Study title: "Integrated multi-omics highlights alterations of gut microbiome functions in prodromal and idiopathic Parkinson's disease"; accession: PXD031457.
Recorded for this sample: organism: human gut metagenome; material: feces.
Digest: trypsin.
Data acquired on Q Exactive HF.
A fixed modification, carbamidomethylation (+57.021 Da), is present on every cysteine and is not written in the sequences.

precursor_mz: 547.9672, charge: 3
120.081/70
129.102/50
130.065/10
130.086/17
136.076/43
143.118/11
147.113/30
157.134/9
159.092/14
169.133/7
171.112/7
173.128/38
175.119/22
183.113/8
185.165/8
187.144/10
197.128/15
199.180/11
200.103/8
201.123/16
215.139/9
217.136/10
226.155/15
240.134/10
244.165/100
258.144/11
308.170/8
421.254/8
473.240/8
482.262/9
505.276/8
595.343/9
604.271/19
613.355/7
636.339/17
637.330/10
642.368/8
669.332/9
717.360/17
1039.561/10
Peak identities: 244.165 y2; 129.102 y1-H2O; 147.113 y1; 604.271 y5; 717.360 y6; 130.086 y1-NH3; 226.155 y2-H2O; 258.144 b2; 240.134 b2-H2O; 595.343 b5-H2O; 482.262 b4-H2O; 473.240 y4; 613.355 b5
Interpretation: EKEILLAQIMNDPK
Assignment confidence: firm
PTMs: none
Monoisotopic mass: 1640.8807 Da
Precursor error: -0.6 ppm
Explained intensity: 43%
Bonds covered: 7 of 13
Neutral mass: 1640.880 Da
Residues whose order the peaks leave open: E1-K2, E3-L5, L6-Q8, N11-D12